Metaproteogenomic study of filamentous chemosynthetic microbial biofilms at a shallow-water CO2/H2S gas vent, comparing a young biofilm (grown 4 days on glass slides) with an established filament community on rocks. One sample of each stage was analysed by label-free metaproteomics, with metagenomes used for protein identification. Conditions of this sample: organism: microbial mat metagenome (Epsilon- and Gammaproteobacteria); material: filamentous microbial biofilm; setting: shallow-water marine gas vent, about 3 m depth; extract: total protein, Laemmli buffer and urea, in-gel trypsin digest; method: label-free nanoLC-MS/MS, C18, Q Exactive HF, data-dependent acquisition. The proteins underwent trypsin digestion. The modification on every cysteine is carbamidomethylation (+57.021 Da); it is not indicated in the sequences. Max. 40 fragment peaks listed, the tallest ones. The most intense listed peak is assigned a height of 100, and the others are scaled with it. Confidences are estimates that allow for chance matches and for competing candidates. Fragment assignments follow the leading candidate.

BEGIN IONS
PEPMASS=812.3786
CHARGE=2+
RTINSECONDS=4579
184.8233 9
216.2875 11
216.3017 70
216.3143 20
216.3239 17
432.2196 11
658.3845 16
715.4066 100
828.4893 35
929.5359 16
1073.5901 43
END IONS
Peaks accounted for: y(6) (658.3845), y(7) +G (715.4066), y(8) +I (828.4893), y(9) +T (929.5359), y(11) +GS (1073.5901)
Potential peptides: {"SDMGCGSTIGPITATR": "high"}
PTMs: only the fixed ones
Elemental formula: C64H110N20O25S2
Calculated monoisotopic mass: 1622.7392 Da
Share of listed intensity explained: 60%